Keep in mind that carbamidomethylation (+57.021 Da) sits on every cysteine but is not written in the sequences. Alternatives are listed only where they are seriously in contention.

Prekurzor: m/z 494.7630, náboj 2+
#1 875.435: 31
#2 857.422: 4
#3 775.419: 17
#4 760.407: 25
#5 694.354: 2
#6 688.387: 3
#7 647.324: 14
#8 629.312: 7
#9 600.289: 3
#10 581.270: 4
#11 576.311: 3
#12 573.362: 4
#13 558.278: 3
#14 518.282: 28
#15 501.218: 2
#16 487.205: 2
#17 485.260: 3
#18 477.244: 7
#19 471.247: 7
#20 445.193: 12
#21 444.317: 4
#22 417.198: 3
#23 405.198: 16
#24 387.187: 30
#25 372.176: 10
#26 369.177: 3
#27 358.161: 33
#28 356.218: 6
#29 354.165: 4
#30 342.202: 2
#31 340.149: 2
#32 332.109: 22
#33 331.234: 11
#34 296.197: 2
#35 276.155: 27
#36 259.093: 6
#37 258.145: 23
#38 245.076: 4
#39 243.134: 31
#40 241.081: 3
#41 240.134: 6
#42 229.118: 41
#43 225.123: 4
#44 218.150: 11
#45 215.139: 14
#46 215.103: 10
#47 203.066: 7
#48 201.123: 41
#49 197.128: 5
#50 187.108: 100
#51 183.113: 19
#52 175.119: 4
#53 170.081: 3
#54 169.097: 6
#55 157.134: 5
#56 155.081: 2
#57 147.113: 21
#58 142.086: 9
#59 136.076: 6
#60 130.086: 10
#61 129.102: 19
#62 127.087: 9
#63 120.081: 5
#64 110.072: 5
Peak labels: 147.113 -> y1 +K, 276.155 -> y2 +E, 405.198 -> y3 +E, 518.282 -> y4 +I, 647.324 -> y5 +E, 760.407 -> y6 +L, 875.435 -> y7 +D, 229.118 -> b2 +ID, 342.202 -> b3 +L, 471.247 -> b4 +E, 129.102 -> y1-18, 130.086 -> y1-17, 258.145 -> y2-18, 387.187 -> y3-18, 629.312 -> y5-18, 857.422 -> y7-18, 201.123 -> a2, 215.139 -> internal-LE-28, 225.123 -> internal-LE-18, 241.081 -> internal-EE-18, 243.134 -> internal-LE, 259.093 -> internal-EE, 340.149 -> internal-DLE-18, 354.165 -> internal-EIE-18, 356.218 -> internal-LEI, 358.161 -> internal-DLE, 372.176 -> internal-EIE, 485.260 -> internal-LEIE, 501.218 -> internal-EIEE
Proposed sequence: IDLEIEEK [near certain]
Formula: C43H73N9O17
Precursor mass error: -1.0 ppm
Intensity explained: 59%
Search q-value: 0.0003
Precursor neutral mass: 987.511 Da

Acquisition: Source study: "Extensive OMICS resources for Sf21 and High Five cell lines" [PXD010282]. Species listed for the study: Spodoptera frugiperda and Trichoplusia ni. Sample conditions: strain: Sf21; material: cells; extract: tryptic peptides, high pH reversed-phase prefractionated; method: MaxQuant Andromeda peak list, HCD FTMS. Protease used: trypsin. Fragment peaks have been charge-reduced to 1+ wherever their charge could be determined.